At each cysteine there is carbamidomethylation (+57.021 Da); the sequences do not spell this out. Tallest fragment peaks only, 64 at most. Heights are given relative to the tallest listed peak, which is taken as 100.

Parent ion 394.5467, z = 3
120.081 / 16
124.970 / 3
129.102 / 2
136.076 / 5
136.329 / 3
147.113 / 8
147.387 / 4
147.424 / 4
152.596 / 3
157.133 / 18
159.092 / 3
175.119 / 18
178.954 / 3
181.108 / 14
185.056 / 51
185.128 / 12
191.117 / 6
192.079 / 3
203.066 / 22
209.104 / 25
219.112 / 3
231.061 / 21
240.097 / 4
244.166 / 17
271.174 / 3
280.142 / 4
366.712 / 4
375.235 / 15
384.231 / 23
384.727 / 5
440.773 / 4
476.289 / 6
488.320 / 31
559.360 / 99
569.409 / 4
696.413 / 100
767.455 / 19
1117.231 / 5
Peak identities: 157.13: int AL-CO, 175.12: y1, 181.11: int AH-CO, 185.13: int AL, 203.07: a2, 209.10: int AH, 231.06: b2, 271.17: y2-NH3, 280.14: int AHA, 375.24: y3, 384.23: y7^2, 440.77: y8^2, 476.29: y9^2, 488.32: y4, 559.36: y5, 696.41: y6, 767.46: y7
Proposed peptide: DDALAHALSLR
Chance of being right: 99%
Mods: none | Formula: C50H84N16O17 | Mass error: -1.5 ppm | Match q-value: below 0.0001 | Protein: E3 ubiquitin-protein ligase UNKL isoform X1 (LOC113492193, A0A7E5VAM7) | Taxon: Trichoplusia ni | Precursor neutral mass: 1180.618 Da

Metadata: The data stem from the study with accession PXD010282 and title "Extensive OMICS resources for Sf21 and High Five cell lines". The study's record names Spodoptera frugiperda and Trichoplusia ni. Conditions of this sample: strain: High Five; material: cells; extract: tryptic peptides, high pH reversed-phase prefractionated; method: MaxQuant Andromeda peak list, HCD FTMS. For digestion, trypsin was used. Multiply charged fragments may be listed at their singly charged m/z, since the data were charge-deconvoluted.